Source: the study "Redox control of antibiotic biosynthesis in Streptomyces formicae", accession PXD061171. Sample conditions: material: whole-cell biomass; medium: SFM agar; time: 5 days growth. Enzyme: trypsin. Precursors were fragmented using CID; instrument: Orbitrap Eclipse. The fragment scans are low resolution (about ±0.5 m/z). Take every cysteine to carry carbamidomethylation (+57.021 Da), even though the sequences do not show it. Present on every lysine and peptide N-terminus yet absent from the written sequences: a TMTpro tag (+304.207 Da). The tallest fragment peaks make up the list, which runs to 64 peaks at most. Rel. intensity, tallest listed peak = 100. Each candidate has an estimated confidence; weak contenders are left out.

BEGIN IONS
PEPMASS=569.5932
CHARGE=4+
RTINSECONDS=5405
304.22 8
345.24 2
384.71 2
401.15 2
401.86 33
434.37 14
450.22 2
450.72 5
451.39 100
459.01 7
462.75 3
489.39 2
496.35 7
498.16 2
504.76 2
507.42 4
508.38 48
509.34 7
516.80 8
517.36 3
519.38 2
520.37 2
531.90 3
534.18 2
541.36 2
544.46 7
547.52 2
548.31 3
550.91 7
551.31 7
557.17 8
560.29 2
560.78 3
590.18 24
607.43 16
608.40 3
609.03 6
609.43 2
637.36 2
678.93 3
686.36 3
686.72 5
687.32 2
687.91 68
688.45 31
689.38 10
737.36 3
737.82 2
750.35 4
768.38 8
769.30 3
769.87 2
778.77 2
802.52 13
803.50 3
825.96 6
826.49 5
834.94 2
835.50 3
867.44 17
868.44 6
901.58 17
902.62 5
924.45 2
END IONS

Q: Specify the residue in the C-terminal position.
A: Lysine (K)

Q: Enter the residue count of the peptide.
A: Residues: 17.

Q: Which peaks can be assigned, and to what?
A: 451.39 y1 +K, 508.38 y2 +G, 607.43 y3 +V, 304.22 y3(2+), 687.91 y11(2+), 489.39 b2 +AI, 802.52 b5 +AEL, 401.86 b5(2+), 901.58 b6 +V, 434.37 y1-17, 509.34 y2+i, 608.40 y3+i, 803.50 b5+i, 902.62 b6+i

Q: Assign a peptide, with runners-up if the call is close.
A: AIAELVPQGVEGSIVGK
Match probability: 99%

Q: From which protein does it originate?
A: Phosphoribosyl isomerase A (priA, A0A291Q6C7), residues 207 to 223.